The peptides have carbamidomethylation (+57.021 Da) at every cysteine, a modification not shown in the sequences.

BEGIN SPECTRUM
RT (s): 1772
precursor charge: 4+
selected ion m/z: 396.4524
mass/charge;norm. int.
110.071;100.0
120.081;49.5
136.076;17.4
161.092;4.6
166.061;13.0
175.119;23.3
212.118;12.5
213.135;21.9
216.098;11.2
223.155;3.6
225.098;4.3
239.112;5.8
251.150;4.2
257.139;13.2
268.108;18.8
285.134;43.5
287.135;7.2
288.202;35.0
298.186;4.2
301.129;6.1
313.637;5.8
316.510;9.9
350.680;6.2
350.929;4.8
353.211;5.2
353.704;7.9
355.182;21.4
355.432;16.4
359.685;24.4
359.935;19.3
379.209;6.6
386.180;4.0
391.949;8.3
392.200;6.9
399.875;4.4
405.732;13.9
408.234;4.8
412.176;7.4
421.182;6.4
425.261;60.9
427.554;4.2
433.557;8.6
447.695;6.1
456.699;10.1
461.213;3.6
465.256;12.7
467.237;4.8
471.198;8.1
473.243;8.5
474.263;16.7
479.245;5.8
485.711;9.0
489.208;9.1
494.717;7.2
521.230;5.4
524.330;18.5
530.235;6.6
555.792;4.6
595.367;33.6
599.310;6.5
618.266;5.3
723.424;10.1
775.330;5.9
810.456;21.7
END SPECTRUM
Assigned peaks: 175.119 (y1), 288.202 (y2), 425.261 (y3), 213.135 (y3 2+), 524.330 (y4), 595.367 (y5), 298.186 (y5 2+), 723.424 (y6), 810.456 (y7), 405.732 (y7 2+), 474.263 (y8 2+), 316.510 (y8 3+), 555.792 (y9 2+), 599.310 (y10 2+), 399.875 (y10 3+), 433.557 (y11 3+), 479.245 (y12 3+), 359.685 (y12 4+), 285.134 (b2), 386.180 (b3), 494.717 (b8 2+), 530.235 (b9 2+), 408.234 (y3-NH3), 353.704 (y6-NH3 2+), 465.256 (y8-H2O 2+), 618.266 (b5-H2O), 485.711 (b8-H2O 2+), 521.230 (b9-H2O 2+), 257.139 (a2), 391.949 (prec-H2O 4+), 392.200 (prec-NH3 4+), 216.098 (SQ internal), 223.155 (HI-CO internal), 225.098 (HS internal), 239.112 (HT internal), 251.150 (HI internal), 287.135 (SQA internal), 301.129 (YH internal), 489.208 (HTSY internal), 110.071 (imm H), 120.081 (imm F), 136.076 (imm Y), 359.935 (y12 4+ 13C)
Interpretation: FHTSYHSQAVHIR
Estimated probability: 99%
Modifications: none
Elemental formula: C71H103N23O19
Mass error: +0.3 ppm
Share of listed intensity explained: 79%
Bonds covered: 12 of 12
From protein: GPI-anchor transamidase component PIGT (PIGT, Q969N2)
Protein positions: 211-223
Species: Homo sapiens
Measured neutral mass: 1581.780 Da

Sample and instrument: Sampled organism(s): Homo sapiens. Precursor fragmentation: HCD.